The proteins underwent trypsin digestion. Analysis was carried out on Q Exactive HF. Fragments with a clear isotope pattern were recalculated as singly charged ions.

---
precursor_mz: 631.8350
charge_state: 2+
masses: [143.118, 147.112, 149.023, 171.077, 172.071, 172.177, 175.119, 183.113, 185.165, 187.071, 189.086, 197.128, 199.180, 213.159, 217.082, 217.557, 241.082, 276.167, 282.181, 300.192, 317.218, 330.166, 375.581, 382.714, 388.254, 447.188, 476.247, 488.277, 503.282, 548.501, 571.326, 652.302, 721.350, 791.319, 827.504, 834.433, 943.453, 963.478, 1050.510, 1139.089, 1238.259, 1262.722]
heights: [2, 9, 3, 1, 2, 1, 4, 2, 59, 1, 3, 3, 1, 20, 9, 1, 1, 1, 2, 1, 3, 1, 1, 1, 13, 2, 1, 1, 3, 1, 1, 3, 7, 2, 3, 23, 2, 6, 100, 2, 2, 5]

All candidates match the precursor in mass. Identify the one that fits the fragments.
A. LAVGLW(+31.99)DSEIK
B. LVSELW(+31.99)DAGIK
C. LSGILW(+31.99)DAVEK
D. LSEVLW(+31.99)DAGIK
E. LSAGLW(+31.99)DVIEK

B, that is, LVSELW(+31.99)DAGIK.

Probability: 90%
Assigned peaks: 147.112 (y(1)), 185.165 (a(2)), 187.071 (internal DA), 189.086 (internal SE-28), 213.159 (b(2)), 217.082 (internal SE), 282.181 (b(3)-18), 300.192 (b(3)), 317.218 (y(3)), 330.166 (internal SEL), 388.254 (y(4)), 447.188 (internal LW(+31.99)D), 503.282 (y(5)), 721.350 (y(6)), 834.433 (y(7)), 963.478 (y(8)), 1050.510 (y(9))